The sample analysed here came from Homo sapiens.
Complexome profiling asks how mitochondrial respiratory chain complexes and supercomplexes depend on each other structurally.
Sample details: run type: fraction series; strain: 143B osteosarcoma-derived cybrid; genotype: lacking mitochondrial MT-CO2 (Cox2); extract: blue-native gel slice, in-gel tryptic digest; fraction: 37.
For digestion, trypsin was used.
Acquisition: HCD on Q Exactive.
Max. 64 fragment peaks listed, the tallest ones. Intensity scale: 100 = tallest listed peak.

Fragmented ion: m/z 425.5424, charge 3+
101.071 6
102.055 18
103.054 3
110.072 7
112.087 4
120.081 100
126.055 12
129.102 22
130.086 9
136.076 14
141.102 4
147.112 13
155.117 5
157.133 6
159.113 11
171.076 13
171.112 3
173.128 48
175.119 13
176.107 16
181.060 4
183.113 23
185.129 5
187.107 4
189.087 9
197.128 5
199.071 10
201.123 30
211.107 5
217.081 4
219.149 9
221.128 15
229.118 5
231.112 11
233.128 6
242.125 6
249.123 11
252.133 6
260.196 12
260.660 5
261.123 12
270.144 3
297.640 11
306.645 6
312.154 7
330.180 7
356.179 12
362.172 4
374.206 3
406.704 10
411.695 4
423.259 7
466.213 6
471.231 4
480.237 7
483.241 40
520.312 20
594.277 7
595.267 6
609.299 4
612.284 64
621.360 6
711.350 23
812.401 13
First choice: ESVFTVEGGH[+57.0215]R
Certainty: 70%
Precursor neutral mass: 1273.605 Da
Fragment ions: y1 (175.119), y4 (483.241), y4 2+ (242.125), y5 (612.284), y5 2+ (306.645), y6 (711.350), y6 2+ (356.179), y7 (812.401), y7 2+ (406.704), y8 2+ (480.237), b2 (217.081), y4-NH3 (466.213), y5-H2O (594.277), y5-H2O 2+ (297.640), y8-H2O 2+ (471.231), b2-H2O (199.071), a1 (102.055), a2 (189.087), SV-CO internal (159.113), TV-CO internal (173.128), TV-H2O internal (183.113), SV internal (187.107), TV internal (201.123), VE-H2O internal (211.107), FT-CO internal (221.128), VE internal (229.118), FT-H2O internal (231.112), FT internal (249.123), immonium H (110.072), immonium R-NH3 (112.087), immonium F (120.081)